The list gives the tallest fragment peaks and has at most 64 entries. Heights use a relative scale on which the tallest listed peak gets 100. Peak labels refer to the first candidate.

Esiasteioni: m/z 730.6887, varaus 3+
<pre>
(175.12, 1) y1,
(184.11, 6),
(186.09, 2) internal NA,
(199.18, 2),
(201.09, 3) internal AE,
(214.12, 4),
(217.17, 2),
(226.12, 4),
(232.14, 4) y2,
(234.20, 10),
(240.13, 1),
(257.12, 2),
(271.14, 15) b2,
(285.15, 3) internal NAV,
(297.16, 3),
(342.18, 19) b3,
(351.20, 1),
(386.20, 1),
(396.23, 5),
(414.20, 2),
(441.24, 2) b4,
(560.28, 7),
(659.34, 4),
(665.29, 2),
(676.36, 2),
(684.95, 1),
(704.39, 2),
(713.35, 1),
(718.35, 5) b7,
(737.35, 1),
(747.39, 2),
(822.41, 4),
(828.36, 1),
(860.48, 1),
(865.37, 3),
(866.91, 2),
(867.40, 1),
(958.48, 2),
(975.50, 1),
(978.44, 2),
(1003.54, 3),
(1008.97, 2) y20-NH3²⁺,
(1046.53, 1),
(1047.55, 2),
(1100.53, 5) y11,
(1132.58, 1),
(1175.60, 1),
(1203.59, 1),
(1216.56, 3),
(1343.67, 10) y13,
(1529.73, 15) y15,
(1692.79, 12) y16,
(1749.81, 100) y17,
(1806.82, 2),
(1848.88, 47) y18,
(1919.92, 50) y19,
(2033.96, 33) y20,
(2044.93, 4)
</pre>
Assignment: (cam)-VNAVGYGESRPVADNATAEGR
Estimated confidence: 0.85
Lower-ranked matches: none
Modified residues: carbamidomethylation on the N-terminus; Elemental formula: C90H144N30O34; Calculated mass: 2189.0461 Da; Precursor mass error: -0.8 ppm; Intensity explained: 76%; Backbone bonds with an ion: 11 of 20; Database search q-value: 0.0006; Protein: Outer membrane porin F (oprF, P13794); Protein positions: 315-335; Precursor neutral mass: 2189.044 Da; Residues the ladder does not order: S9-R10, P11-E19

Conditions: The sample derives from Pseudomonas aeruginosa BWHPSA046. Recorded for this sample: strain: PAO1; material: total cell lysate; extract: streptavidin enrichment of desthiobiotin-clicked proteins. Cleaved with trypsin. Instrument used: Q Exactive Plus. Note that fragments of known charge are reported as if singly charged.